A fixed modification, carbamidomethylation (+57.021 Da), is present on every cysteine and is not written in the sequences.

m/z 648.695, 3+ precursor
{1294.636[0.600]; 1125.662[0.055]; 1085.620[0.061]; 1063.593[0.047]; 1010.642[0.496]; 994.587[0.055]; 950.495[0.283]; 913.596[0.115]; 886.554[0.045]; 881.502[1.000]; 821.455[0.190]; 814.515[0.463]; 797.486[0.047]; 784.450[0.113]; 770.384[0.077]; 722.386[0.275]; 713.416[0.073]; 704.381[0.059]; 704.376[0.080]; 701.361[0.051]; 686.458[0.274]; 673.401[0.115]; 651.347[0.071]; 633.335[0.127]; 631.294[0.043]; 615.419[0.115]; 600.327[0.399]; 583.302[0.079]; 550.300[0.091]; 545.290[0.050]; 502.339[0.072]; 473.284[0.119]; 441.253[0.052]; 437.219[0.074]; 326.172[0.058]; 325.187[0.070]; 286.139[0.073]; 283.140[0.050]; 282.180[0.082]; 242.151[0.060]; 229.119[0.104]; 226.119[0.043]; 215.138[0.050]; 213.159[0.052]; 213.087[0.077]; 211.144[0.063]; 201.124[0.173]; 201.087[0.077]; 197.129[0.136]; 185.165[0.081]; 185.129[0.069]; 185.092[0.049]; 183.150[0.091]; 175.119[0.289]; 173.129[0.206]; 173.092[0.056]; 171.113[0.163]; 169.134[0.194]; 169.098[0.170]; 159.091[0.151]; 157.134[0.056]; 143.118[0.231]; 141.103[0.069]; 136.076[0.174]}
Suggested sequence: HGELITAVELPALPWAAR, 0.99
Monoisotopic mass: 1943.0629 Da
Explained intensity: 38%
Cleavages seen: 11 of 17
Source protein: 4-hydroxybenzoyl-CoA reductase subunit beta (hcrB2, A0ABY3ZBE9)
Location: 208-225
Precursor neutral mass: 1943.063 Da
Residues whose order the peaks leave open: H1-L4, P14-A17
Peak assignments: 175.119 -> y1; 600.327 -> y5; 713.416 -> y6; 784.450 -> y7; 881.502 -> y8; 441.253 -> y8 2+; 994.587 -> y9; 437.219 -> b4; 550.300 -> b5; 651.347 -> b6; 722.386 -> b7; 821.455 -> b8; 950.495 -> b9; 583.302 -> y5-NH3; 633.335 -> b6-H2O; 704.376 -> b7-H2O; 282.180 -> internal LPA; 159.091 -> Imm-W

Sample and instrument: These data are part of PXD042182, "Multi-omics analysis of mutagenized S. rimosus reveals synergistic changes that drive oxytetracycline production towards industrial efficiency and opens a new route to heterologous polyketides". Sample source (organism): Streptomyces rimosus subsp. rimosus. Conditions of this sample: material: cells. Proteins were subjected to digestion with trypsin. Data acquired on Q Exactive HF. Fragments with a clear isotope pattern were recalculated as singly charged ions.